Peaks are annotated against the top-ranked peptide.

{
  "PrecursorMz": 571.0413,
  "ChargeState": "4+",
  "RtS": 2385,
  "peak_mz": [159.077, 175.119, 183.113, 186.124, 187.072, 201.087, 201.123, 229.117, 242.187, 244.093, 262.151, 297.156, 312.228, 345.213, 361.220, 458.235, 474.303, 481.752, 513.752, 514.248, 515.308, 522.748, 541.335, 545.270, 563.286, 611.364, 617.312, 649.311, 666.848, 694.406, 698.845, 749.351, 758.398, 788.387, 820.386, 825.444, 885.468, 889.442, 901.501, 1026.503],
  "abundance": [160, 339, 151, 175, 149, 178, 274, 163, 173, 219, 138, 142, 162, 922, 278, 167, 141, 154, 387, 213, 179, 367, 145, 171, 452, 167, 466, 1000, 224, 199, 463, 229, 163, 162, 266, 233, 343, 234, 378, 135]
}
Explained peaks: {"159.077": "int. TG", "175.119": "y1+", "183.113": "int. VT-H2O", "187.072": "int. GE", "201.087": "int. EA", "201.123": "int. VT", "229.117": "int. EV", "242.187": "b2+", "244.093": "int. GGE", "262.151": "y2+", "361.220": "y3+", "474.303": "y4+", "481.752": "y8-CH4SO++", "513.752": "y8++", "541.335": "b5+", "563.286": "y9++", "611.364": "y5+", "617.312": "y11-CH4SO++", "649.311": "y11++", "666.848": "y12-CH4SO++", "698.845": "y12++", "758.398": "y6+", "788.387": "y15-CH4SO++", "820.386": "y15++", "825.444": "y7-CH4SO+", "885.468": "b9+", "889.442": "y7+", "1026.503": "y8+"}
Proposed peptide: LKEAVTGGEVGDVHMM[Oxidation]HIVSR (fairly confident, 95%)
Formula: C96H161N29O31S2 | Theoretical neutral mass: 2280.1355 Da | Precursor error: +0.3 ppm | Cleavages seen: 14 of 20 | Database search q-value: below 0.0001 | From protein: Inositol 2-dehydrogenase (Esi_0022_0162, D8LIK6) | Observed mass: 2280.136 Da | Order not fixed by the main ion series: L1-K2, E3-V5, G7-E9, G11-D12

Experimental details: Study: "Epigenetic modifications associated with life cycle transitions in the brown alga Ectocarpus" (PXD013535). Sample origin: Ectocarpus siliculosus. Digestion protease: trypsin. Instrument: Q Exactive HF-X (fragmentation by HCD).